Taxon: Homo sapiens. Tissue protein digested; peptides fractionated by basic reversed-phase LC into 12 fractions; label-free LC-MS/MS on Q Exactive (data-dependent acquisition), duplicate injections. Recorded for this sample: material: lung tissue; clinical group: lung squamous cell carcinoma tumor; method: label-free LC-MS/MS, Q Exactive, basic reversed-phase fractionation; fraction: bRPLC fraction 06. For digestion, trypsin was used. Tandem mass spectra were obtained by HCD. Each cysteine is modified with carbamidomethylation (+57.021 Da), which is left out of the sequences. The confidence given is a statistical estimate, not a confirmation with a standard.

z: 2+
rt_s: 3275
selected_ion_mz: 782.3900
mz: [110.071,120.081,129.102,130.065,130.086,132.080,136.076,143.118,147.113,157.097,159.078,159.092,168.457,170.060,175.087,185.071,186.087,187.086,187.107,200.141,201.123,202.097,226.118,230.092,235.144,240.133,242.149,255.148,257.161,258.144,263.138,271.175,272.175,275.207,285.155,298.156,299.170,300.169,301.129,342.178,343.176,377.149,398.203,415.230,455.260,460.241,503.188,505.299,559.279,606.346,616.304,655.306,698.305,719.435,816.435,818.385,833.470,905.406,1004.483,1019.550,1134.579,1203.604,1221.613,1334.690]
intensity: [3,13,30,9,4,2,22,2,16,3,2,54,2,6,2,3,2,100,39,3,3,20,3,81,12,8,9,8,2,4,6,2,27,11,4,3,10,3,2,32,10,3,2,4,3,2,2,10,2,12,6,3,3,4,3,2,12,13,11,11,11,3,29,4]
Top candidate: [+43.0058]-WISDWNLTTEKK
Assignment confidence: 90%
Alternative assignments: none close
Elemental formula: C71H106N18O22
Monoisotopic mass: 1562.7729 Da
Bond coverage: 10 of 11
Protein: Eukaryotic translation initiation factor 3 subunit M (EIF3M, Q7L2H7)
Protein positions: 150-161
Organism: Homo sapiens
Order not shown by the fragments: T9-E10
Interpreted peaks:
| m/z | ion |
|---|---|
| 129.102 | y1-H2O |
| 130.086 | y1-NH3 |
| 147.113 | y1 |
| 159.092 | imm(W) |
| 201.123 | internal IS |
| 202.097 | a1 |
| 230.092 | b1 |
| 240.133 | internal EK-H2O |
| 258.144 | internal EK |
| 275.207 | y2 |
| 301.129 | internal WN |
| 343.176 | b2 |
| 460.241 | internal TTEK |
| 503.188 | internal SDWN |
| 505.299 | y4 |
| 559.279 | y9-NH3++ |
| 606.346 | y5 |
| 719.435 | y6 |
| 833.470 | y7 |
| 1019.550 | y8 |
| 1134.579 | y9 |
| 1203.604 | y10-H2O |
| 1221.613 | y10 |
| 1334.690 | y11 |